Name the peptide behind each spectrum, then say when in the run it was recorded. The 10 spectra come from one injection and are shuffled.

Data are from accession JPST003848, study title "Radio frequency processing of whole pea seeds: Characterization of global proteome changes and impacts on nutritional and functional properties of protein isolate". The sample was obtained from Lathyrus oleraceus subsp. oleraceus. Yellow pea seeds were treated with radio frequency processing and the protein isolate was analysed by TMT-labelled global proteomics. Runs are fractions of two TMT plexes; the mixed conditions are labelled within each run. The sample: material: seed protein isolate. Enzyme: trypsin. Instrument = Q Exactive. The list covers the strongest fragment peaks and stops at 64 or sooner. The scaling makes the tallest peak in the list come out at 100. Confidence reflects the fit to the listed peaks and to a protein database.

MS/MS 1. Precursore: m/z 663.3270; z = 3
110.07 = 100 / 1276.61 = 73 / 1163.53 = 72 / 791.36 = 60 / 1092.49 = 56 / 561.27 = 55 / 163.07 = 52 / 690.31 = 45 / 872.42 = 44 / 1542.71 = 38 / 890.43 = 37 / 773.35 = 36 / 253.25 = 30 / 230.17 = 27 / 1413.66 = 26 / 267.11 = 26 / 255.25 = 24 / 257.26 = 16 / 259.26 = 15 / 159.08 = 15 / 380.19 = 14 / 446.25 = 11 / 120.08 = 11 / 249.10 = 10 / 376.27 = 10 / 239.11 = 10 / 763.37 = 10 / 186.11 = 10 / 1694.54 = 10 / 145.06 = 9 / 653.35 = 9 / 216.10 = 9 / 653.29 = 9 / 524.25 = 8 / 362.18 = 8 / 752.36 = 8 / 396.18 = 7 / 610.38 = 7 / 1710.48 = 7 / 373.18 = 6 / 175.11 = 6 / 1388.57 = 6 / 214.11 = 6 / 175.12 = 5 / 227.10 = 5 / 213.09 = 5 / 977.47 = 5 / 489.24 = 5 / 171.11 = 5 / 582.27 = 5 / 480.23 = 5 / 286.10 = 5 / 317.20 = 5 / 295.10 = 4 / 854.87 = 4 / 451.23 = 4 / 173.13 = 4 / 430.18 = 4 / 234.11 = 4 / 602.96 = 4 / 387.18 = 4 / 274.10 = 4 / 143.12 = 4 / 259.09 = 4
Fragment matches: imm(H) = 110.07, b10 = 1276.61, b9 = 1163.53, b5 = 791.36, b8 = 1092.49, b3 = 561.27, y2 = 163.07, b4 = 690.31, b6-H2O = 872.42, b12 = 1542.71, b6 = 890.43, b5-H2O = 773.35, whole tag = 230.17, b11 = 1413.66, internal HE = 267.11, internal AS = 159.08, internal IHE = 380.19, b2 = 446.25, internal HE-H2O = 249.10, internal HE-CO = 239.11, a5 = 763.37, y2-H2O = 145.06, y3-H2O = 216.10, internal IHE-H2O = 362.18, b7 = 977.47, internal VA = 171.11, b1 = 317.20, internal AIHE = 451.23, y3 = 234.11, internal SDA = 274.10, internal VA-CO = 143.12
Candidate peptides:
1. [+229.1629]-SEDETVSDAIHEIVASG | almost certain, 99%
RT: 71.5 min

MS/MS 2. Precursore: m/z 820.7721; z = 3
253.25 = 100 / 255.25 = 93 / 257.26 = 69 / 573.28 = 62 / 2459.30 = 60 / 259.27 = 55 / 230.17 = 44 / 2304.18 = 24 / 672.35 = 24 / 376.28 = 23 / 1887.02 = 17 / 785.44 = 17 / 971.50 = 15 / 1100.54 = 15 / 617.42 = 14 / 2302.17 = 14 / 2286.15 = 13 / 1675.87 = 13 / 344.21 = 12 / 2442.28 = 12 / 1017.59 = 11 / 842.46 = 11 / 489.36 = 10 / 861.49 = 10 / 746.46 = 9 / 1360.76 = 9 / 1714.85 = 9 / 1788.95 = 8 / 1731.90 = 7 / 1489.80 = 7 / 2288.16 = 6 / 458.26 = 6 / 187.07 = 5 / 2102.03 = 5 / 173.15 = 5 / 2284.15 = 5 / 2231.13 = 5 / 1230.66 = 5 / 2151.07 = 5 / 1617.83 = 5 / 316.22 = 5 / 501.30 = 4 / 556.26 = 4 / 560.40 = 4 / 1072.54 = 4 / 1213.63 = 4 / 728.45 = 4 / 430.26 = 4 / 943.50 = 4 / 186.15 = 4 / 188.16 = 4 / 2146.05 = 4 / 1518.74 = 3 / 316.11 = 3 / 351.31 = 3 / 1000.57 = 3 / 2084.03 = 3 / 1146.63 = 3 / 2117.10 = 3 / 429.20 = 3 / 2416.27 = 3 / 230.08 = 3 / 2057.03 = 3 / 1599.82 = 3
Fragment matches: b3 = 573.28, whole tag = 230.17, b4 = 672.35, y1 = 376.28, b5 = 785.44, b7 = 971.50, b8 = 1100.54, y4 = 617.42, y13 = 1675.87, b1 = 344.21, y7 = 1017.59, b6 = 842.46, y2 = 489.36, y6 = 861.49, y5 = 746.46, y10 = 1360.76, b13 = 1714.85, y14 = 1788.95, y11 = 1489.80, b2 = 458.26, y9-NH3 = 1230.66, a1 = 316.22, b3-NH3 = 556.26, y3 = 560.40, b9 = 1213.63, y5-H2O = 728.45, a2 = 430.26, a7 = 943.50, internal GEE = 316.11, y7-NH3 = 1000.57, y8 = 1146.63, y17 = 2117.10, internal LGEE = 429.20, b12 = 1599.82
Candidate peptides:
1. [+229.1629]-NNDVLGEEITERDEGALK[+229.1629] | almost certain, 99%
RT: 51.4 min

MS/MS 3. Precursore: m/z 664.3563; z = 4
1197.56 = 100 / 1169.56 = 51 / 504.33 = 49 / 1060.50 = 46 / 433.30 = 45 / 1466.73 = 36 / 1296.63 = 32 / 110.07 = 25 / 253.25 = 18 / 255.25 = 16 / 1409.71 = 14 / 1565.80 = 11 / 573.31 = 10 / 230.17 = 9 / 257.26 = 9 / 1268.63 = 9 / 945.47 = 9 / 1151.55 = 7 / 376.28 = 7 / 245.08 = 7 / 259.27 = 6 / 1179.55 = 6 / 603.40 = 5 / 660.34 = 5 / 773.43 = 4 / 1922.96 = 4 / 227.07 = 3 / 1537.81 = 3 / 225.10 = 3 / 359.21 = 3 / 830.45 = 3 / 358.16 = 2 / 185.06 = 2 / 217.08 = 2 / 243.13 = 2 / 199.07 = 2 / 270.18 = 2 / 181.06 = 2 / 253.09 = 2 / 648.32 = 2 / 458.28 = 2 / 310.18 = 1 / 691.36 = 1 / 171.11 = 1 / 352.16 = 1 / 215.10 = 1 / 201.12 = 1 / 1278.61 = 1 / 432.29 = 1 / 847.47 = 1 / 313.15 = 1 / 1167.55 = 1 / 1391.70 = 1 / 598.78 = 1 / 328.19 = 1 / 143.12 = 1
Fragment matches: b9 = 1197.56, a9 = 1169.56, y3 = 504.33, b8 = 1060.50, y2 = 433.30, b12 = 1466.73, b10 = 1296.63, imm(H) = 110.07, b11 = 1409.71, b13 = 1565.80, b3 = 573.31, whole tag = 230.17, a10 = 1268.63, b7 = 945.47, y1 = 376.28, internal ED = 245.08, b9-H2O = 1179.55, y4 = 603.40, b4 = 660.34, b5 = 773.43, b16 = 1922.96, internal ED-H2O = 227.07, a13 = 1537.81, internal DH-CO = 225.10, b1 = 359.21, b6 = 830.45, internal IED = 358.16, internal ED-CO = 217.08, internal IE = 243.13, internal VIG = 270.18, internal DH = 253.09, b2 = 458.28, internal LG = 171.11, internal DHV = 352.16, internal VD = 215.10, internal SL = 201.12, b10-H2O = 1278.61, y6 = 847.47, b11-H2O = 1391.70, internal LG-CO = 143.12
Candidate peptides:
1. [+229.1629]-EVDSLGDDHVIGVIEDEVAGK[+229.1629] | almost certain, 99%
RT: 74.2 min

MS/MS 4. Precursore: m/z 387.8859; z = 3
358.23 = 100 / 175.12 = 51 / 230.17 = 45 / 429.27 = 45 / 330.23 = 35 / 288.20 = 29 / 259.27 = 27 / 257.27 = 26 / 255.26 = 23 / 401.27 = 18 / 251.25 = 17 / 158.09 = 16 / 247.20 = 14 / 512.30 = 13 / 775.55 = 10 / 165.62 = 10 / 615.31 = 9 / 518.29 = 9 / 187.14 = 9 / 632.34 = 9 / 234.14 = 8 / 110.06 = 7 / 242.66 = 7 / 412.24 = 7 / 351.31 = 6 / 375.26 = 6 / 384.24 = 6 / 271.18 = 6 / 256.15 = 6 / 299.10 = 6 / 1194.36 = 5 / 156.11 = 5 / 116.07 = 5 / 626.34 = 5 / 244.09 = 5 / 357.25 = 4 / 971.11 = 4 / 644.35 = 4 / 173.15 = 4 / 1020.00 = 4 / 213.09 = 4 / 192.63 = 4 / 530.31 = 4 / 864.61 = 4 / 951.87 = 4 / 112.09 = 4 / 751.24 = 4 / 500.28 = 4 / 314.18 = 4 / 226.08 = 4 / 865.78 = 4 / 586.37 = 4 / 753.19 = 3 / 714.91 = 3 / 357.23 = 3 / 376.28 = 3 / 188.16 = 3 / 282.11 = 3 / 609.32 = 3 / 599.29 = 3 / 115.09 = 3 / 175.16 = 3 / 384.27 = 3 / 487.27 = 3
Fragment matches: b1 = 358.23, y1 = 175.12, whole tag = 230.17, b2 = 429.27, a1 = 330.23, y2 = 288.20, a2 = 401.27, y1-NH3 = 158.09, b3-H2O = 512.30, y5-NH3 = 615.31, y4 = 518.29, y5 = 632.34, b2-NH3 = 412.24, y2-NH3 = 271.18, b4-H2O = 626.34, internal NE = 244.09, b4 = 644.35, b3 = 530.31, imm(R-NH3) = 112.09, y4-H2O = 500.28, internal NE-H2O = 226.08
Candidate peptides:
1. [+229.1629]-QATNETLR | almost certain, 99%
RT: 17.6 min

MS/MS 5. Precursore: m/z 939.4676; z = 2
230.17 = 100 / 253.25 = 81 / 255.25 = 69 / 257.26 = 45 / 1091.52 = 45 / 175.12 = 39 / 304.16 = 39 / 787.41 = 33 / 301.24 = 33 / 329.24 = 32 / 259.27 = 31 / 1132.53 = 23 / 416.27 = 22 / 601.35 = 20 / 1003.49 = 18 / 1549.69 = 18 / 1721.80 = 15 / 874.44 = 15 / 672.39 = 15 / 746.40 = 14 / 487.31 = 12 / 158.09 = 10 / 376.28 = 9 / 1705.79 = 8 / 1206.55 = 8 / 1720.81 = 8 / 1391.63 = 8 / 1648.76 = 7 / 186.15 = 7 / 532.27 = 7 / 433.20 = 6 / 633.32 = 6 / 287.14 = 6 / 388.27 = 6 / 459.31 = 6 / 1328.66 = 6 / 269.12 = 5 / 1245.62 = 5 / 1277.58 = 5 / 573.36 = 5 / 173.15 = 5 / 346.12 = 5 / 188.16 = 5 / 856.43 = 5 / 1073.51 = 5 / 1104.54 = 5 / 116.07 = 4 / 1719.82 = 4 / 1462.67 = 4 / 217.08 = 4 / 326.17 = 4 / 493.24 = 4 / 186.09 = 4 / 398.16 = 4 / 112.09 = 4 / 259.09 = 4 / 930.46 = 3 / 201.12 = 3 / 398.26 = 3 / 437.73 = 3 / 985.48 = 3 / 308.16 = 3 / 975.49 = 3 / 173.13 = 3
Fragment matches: whole tag = 230.17, y9 = 1091.52, y1 = 175.12, y2 = 304.16, b6 = 787.41, a1 = 301.24, b1 = 329.24, b9 = 1132.53, b2 = 416.27, b4 = 601.35, b8 = 1003.49, y14 = 1549.69, b7 = 874.44, b5 = 672.39, y6 = 746.40, b3 = 487.31, y1-NH3 = 158.09, y10 = 1206.55, y12 = 1391.63, y4 = 532.27, y3 = 433.20, y5 = 633.32, y2-NH3 = 287.14, a2 = 388.27, a3 = 459.31, b11-H2O = 1328.66, b10 = 1245.62, y11 = 1277.58, a4 = 573.36, internal SEE = 346.12, b7-H2O = 856.43, y9-H2O = 1073.51, a9 = 1104.54, y13 = 1462.67, internal SE = 217.08, internal AN = 186.09, imm(R-NH3) = 112.09, internal EE = 259.09, parent-H2O++ = 930.46, internal TV = 201.12, b2-H2O = 398.26, b8-H2O = 985.48, a8 = 975.49, internal TV-CO = 173.13
Candidate peptides:
1. [+229.1629]-VSANADSEELTVEER | almost certain, 99%
RT: 42.0 min

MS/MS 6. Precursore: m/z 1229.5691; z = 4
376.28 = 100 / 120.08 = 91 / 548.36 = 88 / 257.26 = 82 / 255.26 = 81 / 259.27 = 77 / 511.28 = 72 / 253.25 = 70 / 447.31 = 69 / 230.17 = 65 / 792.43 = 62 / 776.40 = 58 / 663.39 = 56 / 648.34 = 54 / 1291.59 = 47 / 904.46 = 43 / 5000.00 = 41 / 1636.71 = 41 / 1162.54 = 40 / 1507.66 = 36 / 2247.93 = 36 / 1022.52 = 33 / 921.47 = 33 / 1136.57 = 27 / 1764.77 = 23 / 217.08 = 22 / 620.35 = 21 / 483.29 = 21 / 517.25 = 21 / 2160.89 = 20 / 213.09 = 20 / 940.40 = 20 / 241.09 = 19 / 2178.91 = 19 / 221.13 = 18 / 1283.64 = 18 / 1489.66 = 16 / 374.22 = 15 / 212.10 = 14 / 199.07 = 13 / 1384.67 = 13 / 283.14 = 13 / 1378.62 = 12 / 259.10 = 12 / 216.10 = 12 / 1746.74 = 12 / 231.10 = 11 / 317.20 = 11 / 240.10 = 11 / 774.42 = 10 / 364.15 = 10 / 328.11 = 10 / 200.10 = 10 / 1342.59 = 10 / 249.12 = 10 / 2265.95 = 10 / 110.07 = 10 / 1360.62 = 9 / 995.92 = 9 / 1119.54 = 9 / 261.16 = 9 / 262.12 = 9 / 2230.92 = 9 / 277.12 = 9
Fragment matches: y1 = 376.28, imm(F) = 120.08, y3 = 548.36, b3 = 511.28, y2 = 447.31, whole tag = 230.17, y5 = 792.43, b5 = 776.40, y4 = 663.39, b4 = 648.34, b9 = 1291.59, b6 = 904.46, b12 = 1636.71, b8 = 1162.54, b11 = 1507.66, b18-H2O = 2247.93, y7 = 1022.52, y6 = 921.47, y8 = 1136.57, b13 = 1764.77, internal ES = 217.08, a4 = 620.35, a3 = 483.29, b7++ = 517.25, b17-H2O = 2160.89, b17 = 2178.91, internal TF-CO = 221.13, y9 = 1283.64, b11-H2O = 1489.66, b2 = 374.22, internal ES-H2O = 199.07, y10 = 1384.67, b10 = 1378.62, internal NT = 216.10, b13-H2O = 1746.74, b1 = 317.20, y5-H2O = 774.42, internal SEF = 364.15, internal AQ = 200.10, internal TF = 249.12, b18 = 2265.95, imm(H) = 110.07, b10-H2O = 1360.62, b15-NH3++ = 995.92, y8-NH3 = 1119.54, internal FL = 261.16, internal FN = 262.12, internal EF = 277.12
Candidate peptides:
1. [+229.1629]-SGHHQQEEESEEQNEGNSVLSGFSSEFLAQTFNTEEDTAK[+229.1629] | almost certain, 99%
RT: 76.4 min

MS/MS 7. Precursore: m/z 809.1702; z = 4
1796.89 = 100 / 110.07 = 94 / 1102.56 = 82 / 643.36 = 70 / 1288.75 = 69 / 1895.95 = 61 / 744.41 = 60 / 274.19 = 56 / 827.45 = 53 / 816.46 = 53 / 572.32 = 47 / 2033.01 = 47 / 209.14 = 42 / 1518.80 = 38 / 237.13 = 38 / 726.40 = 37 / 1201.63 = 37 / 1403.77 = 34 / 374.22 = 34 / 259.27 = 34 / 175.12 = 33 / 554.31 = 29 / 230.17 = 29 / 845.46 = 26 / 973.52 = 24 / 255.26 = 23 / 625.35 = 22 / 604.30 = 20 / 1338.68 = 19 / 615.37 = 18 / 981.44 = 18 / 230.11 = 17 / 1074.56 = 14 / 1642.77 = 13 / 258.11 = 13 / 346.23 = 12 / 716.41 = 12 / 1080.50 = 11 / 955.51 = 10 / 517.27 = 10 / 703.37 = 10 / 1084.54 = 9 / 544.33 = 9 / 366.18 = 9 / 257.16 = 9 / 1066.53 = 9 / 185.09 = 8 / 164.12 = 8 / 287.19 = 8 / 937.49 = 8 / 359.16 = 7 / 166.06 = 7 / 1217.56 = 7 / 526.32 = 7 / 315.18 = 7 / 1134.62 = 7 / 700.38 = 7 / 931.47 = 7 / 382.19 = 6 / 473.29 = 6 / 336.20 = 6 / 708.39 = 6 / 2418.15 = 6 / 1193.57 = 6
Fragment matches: y14 = 1796.89, imm(H) = 110.07, b9 = 1102.56, b5 = 643.36, y10 = 1288.75, y15 = 1895.95, b6 = 744.41, y2 = 274.19, b7-H2O = 827.45, y8 = 816.46, b4 = 572.32, y16 = 2033.01, internal VH-CO = 209.14, y12 = 1518.80, internal VH = 237.13, b6-H2O = 726.40, b10 = 1201.63, y11 = 1403.77, b2 = 374.22, y1 = 175.12, b4-H2O = 554.31, whole tag = 230.17, b7 = 845.46, b8 = 973.52, b5-H2O = 625.35, y6 = 604.30, b11 = 1338.68, a5 = 615.37, internal TQ = 230.11, a9 = 1074.56, internal QE = 258.11, a2 = 346.23, a6 = 716.41, b8-H2O = 955.51, y5 = 517.27, y7 = 703.37, b9-H2O = 1084.54, a4 = 544.33, internal EVH = 366.18, y2-NH3 = 257.16, internal SP = 185.09, b1 = 287.19, internal TQE = 359.16, internal DK[+229.1629] = 473.29, internal VHV = 336.20
Candidate peptides:
1. [+229.1629]-GSPTATTQEVHVYDDDK[+229.1629]DLVSGGEVR | highly likely, 90%
RT: 47.7 min

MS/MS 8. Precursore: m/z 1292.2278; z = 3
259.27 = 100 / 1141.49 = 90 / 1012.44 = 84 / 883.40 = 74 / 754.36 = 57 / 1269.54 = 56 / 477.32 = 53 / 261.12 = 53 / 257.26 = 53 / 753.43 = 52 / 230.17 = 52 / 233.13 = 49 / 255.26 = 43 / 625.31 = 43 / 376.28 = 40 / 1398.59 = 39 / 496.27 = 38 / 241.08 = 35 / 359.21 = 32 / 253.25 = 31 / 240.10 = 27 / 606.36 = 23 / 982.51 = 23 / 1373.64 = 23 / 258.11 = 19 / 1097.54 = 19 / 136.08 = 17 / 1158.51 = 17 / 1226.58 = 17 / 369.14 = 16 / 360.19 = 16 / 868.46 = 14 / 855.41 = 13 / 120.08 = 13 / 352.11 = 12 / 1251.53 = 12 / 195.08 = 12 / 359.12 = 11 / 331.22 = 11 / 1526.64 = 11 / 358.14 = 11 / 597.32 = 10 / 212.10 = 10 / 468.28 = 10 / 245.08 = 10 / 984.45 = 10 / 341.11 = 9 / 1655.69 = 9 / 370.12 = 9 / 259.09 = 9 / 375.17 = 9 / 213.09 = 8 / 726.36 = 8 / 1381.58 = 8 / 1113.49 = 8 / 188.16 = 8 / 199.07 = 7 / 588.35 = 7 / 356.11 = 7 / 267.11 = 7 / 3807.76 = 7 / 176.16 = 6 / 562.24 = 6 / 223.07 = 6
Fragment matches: b7 = 1141.49, b6 = 1012.44, b5 = 883.40, b4 = 754.36, b8 = 1269.54, y2 = 477.32, internal PY = 261.12, y4 = 753.43, whole tag = 230.17, internal PY-CO = 233.13, b3 = 625.31, y1 = 376.28, b9 = 1398.59, b2 = 496.27, internal EE-H2O = 241.08, b1 = 359.21, internal EQ-H2O = 240.10, y3 = 606.36, y6 = 982.51, y9 = 1373.64, internal EQ = 258.11, y7 = 1097.54, imm(Y) = 136.08, y8 = 1226.58, internal PYV = 360.19, y5 = 868.46, a5 = 855.41, imm(F) = 120.08, internal DEN = 359.12, a1 = 331.22, b10 = 1526.64, a3 = 597.32, internal NP = 212.10, a2 = 468.28, internal ED = 245.08, a6 = 984.45, internal DEN-H2O = 341.11, b11 = 1655.69, internal EE = 259.09, internal NPY = 375.17, a4 = 726.36, a7 = 1113.49, y3-H2O = 588.35, internal HE = 267.11, b7-H2O++ = 562.24
Candidate peptides:
1. [+229.1629]-EHEEEEEQEQEEDENPYVFEDNDFETK[+229.1629] | almost certain, 99%
RT: 54.4 min

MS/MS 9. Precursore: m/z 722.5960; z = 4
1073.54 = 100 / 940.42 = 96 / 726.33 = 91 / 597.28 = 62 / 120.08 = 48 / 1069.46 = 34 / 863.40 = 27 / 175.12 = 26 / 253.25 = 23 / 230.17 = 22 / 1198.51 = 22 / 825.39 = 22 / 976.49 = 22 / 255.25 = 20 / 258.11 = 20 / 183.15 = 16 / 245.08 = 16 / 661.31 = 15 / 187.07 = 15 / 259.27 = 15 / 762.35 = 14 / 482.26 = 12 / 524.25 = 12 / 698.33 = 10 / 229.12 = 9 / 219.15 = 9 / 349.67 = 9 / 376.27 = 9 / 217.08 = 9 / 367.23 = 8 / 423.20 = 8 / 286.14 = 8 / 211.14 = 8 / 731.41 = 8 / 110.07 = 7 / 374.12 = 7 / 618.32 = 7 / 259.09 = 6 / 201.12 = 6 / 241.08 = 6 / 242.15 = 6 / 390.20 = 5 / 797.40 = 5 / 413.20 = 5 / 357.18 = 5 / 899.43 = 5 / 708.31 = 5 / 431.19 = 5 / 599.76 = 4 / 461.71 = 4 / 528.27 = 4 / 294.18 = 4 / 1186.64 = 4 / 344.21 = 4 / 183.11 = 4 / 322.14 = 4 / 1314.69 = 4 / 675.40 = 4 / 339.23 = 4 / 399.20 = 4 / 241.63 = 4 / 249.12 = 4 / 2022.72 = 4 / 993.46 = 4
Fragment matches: y9 = 1073.54, b6 = 940.42, b4 = 726.33, b3 = 597.28, imm(F) = 120.08, b7 = 1069.46, y7 = 863.40, y1 = 175.12, whole tag = 230.17, b8 = 1198.51, b5 = 825.39, y8 = 976.49, internal EGA = 258.11, internal LP-CO = 183.15, internal DE = 245.08, y5 = 661.31, internal EG = 187.07, y6 = 762.35, b2 = 482.26, y4 = 524.25, a4 = 698.33, internal EV = 229.12, internal DE-CO = 217.08, b1 = 367.23, y7-H2O++ = 423.20, internal VEG = 286.14, internal LP = 211.14, imm(H) = 110.07, internal DEE = 374.12, internal EE = 259.09, internal EV-CO = 201.12, internal EE-H2O = 241.08, internal GAL = 242.15, a5 = 797.40, b5++ = 413.20, internal VEGA = 357.18, b4-H2O = 708.31, b8++ = 599.76, b6-H2O++ = 461.71, y9-H2O++ = 528.27, y12 = 1314.69, a1 = 339.23, b2++ = 241.63
Candidate peptides:
1. [+229.1629]-HDDEVDEEFVEGALPLTTHSFDR | almost certain, 99%
RT: 64.4 min

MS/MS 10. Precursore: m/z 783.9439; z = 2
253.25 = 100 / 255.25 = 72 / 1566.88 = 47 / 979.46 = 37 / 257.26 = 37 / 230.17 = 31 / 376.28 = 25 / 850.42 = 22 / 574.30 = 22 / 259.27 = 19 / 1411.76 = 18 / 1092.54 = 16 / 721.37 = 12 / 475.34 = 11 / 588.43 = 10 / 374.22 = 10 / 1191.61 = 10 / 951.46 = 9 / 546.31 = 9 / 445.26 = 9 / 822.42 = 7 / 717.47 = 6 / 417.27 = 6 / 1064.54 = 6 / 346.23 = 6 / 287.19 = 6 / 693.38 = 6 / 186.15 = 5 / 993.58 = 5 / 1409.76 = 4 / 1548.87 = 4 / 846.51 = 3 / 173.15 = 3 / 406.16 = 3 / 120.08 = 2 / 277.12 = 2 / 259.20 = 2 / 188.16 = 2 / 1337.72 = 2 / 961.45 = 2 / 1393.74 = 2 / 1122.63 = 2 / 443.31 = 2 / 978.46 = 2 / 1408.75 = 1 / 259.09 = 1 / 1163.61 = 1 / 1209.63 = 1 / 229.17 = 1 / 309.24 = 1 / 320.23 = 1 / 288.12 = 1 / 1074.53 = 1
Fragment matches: parent = 1566.88, b7 = 979.46, whole tag = 230.17, y1 = 376.28, b6 = 850.42, b4 = 574.30, b8 = 1092.54, b5 = 721.37, y2 = 475.34, y3 = 588.43, b2 = 374.22, b9 = 1191.61, a7 = 951.46, a4 = 546.31, b3 = 445.26, a6 = 822.42, y4 = 717.47, a3 = 417.27, a8 = 1064.54, a2 = 346.23, b1 = 287.19, a5 = 693.38, y6 = 993.58, y5 = 846.51, internal EFE = 406.16, imm(F) = 120.08, a1 = 259.20, b7-H2O = 961.45, y7 = 1122.63, a9 = 1163.61, internal SAE = 288.12, b8-H2O = 1074.53
Candidate peptides:
1. [+229.1629]-GSAEFEELVK[+229.1629] | almost certain, 99%
RT: 55.7 min